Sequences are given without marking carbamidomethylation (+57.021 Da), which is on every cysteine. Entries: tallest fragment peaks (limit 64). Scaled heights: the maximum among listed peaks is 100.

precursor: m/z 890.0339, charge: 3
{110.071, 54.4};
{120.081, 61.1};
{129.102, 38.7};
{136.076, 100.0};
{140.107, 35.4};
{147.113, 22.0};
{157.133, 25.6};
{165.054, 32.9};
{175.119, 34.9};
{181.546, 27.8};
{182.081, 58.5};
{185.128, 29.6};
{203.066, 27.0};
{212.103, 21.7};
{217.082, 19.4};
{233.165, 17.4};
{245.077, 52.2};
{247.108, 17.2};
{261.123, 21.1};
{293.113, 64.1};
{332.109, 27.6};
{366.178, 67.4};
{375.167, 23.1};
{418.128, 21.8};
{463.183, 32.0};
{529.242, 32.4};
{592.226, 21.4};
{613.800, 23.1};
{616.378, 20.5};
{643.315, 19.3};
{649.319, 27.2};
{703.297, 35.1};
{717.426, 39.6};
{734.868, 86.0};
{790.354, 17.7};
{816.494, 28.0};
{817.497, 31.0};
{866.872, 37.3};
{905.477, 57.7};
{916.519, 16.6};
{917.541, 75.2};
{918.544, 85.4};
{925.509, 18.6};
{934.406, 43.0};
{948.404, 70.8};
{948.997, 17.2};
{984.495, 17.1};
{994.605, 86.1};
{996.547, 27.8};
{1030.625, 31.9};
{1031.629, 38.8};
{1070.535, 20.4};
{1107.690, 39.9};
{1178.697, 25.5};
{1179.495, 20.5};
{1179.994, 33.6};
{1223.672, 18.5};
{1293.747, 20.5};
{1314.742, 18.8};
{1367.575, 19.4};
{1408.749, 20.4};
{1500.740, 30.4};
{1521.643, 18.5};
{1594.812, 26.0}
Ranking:
- N(deam)LHYFNSDSFASHPNYPYSDEY [85%]
- another sequence or form [15%]
Modified residues: deamidation on N1 | Chemical formula: C122H154N28O41 | Cleavages seen: 8 of 21 | Protein: Aldo-keto reductase family 1 member C3 (AKR1C3, P42330) | Organism: Homo sapiens | Order not shown by the fragments: N1-H3, F5-N6, S7-H13, P14-N15, P17-D20
Peak annotations:
- imm(Y), 136.076
- b16++, 948.404
- b3, 366.178
- y2-H2O, 293.113
- imm(F), 120.081
- y1, 182.081
- imm(H), 110.071
- b15++, 866.872
- b20++ isotope, 1179.994
- b4, 529.242
- internal-PYSD, 463.183
- internal-SDE, 332.109
- internal-PNY, 375.167
- internal-PYSDE, 592.226
- b20++, 1179.495
- b13, 1521.643
- b6, 790.354

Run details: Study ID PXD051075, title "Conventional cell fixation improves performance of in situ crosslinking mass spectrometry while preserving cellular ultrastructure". Organisms in this study: Escherichia coli and Homo sapiens. Sample conditions: strain: A549; material: cells; treatment: no fixation; dose: 1 mM labeling reagent; time: 30 min labeling; medium: Ham's F-12K with 10% FBS. The protease here was trypsin. Instrument: Orbitrap Eclipse (fragmentation by HCD).